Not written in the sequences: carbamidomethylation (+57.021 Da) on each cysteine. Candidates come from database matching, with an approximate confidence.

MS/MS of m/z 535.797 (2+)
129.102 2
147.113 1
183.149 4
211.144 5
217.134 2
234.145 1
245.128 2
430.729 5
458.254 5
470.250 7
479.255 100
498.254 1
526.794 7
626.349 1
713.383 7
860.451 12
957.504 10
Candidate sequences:
* IPFSKTYSK (very high)
Backbone bonds with an ion: 7 of 8
Precursor neutral mass: 1069.579 Da
Peak identities:
y8^2+: 479.255
y7: 860.451
y8: 957.504
y8-H2O^2+: 470.250
prec-H2O^2+: 526.794
y6: 713.383
y7^2+: 430.729
b2: 211.144
a2: 183.149
int(PF): 245.128
int(PF-CO): 217.134
y1-H2O: 129.102
y1: 147.113
y4: 498.254
y2: 234.145
y5: 626.349

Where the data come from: The fragmentation method was HCD. The sample consists of synthetic peptides.